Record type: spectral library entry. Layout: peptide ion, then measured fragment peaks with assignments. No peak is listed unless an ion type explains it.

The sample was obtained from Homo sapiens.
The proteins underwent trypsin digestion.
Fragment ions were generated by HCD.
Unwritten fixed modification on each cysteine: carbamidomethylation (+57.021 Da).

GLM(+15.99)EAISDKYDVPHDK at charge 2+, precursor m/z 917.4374
143.118 3 a2
171.112 3 b2
197.127 3 internal VP
235.118 16 internal PH
253.093 3 internal HD
262.139 10 y2
277.084 9 internal M(+15.99)E
318.148 10 b3
348.121 9 internal M(+15.99)EA
350.146 15 internal PHD
399.198 16 y3
447.189 8 b4
454.230 10 b5-CH4SO
478.241 8 y4-H2O
490.232 3 a5
496.250 100 y4
500.217 6 b5-H2O
518.227 24 b5
567.314 7 b6-CH4SO
577.315 2 y5-H2O
595.319 31 y5
631.311 12 b6
694.346 7 y12++
710.341 7 y6
786.876 2 b14++
832.386 8 y14++
844.381 8 b15++
873.409 13 y7
885.437 63 parent-CH4SO++
908.427 6 parent-H2O++
908.935 8 parent-H2O++ M+1
1001.507 13 y8
1116.531 11 y9
1124.535 2 b10
1175.558 8 b11-CH4SO
1203.560 33 y10
1239.554 18 b11
1274.620 12 b12-CH4SO
1316.649 20 y11
1338.620 26 b12
1387.688 9 y12
1516.719 6 y13
Assignment confidence: 0.99

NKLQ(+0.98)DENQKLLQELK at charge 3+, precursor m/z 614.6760
129.103 100 y1-H2O
130.087 24 y1-NH3
147.114 39 y1
226.120 80 b2-NH3
243.145 10 b2
260.199 46 y2
338.219 7 b3-H2O
339.204 7 b3-NH3
355.236 8 internal LLQ
484.282 9 internal LLQE
517.303 9 y4
609.003 9 parent-NH3+++
621.861 8 y10++
630.386 18 y5
679.373 10 y11++
734.888 36 y12-H2O++
743.476 42 y6
743.897 33 y12++
800.442 69 y13++
871.571 9 y7
954.430 8 b8-NH3
Assignment confidence: 0.90
Alternative assignments: NKLQDEN(+0.98)QKLLQELK [0.05]

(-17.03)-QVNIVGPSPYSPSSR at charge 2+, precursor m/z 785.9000
136.076 19 Y immonium
183.111 4 a2
211.108 4 b2
325.152 55 b3
410.241 57 a4
438.233 50 b4
446.236 8 y4
489.237 7 y9++
533.266 7 y5
537.305 17 b5
793.381 23 y7
977.457 33 y9
1034.491 100 y10
1133.563 27 y11
Assignment confidence: 0.99

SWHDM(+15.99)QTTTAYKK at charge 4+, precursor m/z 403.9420
101.070 16 Q immonium
110.071 15 H immonium
129.102 100 y1-H2O
130.086 17 y1-NH3
136.075 38 Y immonium
147.112 32 y1
159.091 27 W immonium
246.124 32 a2
255.158 14 y4++
275.209 43 y2
305.685 9 y5++
438.273 34 y3
509.310 42 y4
526.213 21 b4
610.359 39 y5
673.245 19 b5
711.414 19 y6
812.471 10 y7
Assignment confidence: 0.99